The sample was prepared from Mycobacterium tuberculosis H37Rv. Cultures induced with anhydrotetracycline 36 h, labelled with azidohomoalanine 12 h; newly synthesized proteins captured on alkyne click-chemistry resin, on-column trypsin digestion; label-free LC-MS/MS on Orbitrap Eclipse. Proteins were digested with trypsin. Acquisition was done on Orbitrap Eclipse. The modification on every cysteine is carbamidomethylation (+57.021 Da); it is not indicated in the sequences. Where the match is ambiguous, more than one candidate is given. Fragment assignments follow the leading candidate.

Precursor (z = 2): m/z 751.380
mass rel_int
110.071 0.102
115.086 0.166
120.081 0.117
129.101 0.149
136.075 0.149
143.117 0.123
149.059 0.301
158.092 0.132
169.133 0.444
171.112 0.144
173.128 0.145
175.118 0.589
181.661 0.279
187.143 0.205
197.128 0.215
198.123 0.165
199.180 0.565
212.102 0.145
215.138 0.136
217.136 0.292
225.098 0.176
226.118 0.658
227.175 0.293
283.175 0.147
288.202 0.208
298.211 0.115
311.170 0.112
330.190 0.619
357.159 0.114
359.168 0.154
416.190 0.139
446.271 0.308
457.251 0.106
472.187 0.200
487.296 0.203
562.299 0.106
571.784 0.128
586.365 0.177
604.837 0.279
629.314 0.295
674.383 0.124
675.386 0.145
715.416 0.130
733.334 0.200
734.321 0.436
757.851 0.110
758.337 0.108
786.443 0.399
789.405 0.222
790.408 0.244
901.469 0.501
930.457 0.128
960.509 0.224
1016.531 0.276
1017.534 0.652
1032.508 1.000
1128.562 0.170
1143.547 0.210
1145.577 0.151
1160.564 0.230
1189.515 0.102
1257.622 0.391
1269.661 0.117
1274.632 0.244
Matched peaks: 158.09 = y1-NH3; 175.12 = y1; 217.14 = a2; 357.16 = int(MPQ); 472.19 = int(PQMD); 487.30 = y5; 571.78 = y11-H2O 2+; 586.37 = y6; 629.31 = y12 2+; 786.44 = y8; 901.47 = y9; 1032.51 = y10; 1143.55 = y11-NH3; 1160.56 = y11; 1257.62 = y12
Leading candidate: LMPQMDAEVAALGR (confidence 99%)
PTMs: none
Chemical formula: C63H108N18O20S2
Explained intensity: 31%
Bond coverage: 8 of 13
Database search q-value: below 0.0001
Protein match: Probable oxidoreductase (Rv2129c, O33263)
Species: Mycobacterium tuberculosis
Neutral mass: 1500.745 Da
Further peaks fit a co-eluting peptide: LLEQGGLDLDASLR, 2+, precursor 750.41. Ions: 227.18 = b2; 288.20 = y2; 446.27 = y4; 674.38 = y6; 789.41 = y7; 1016.53 = y10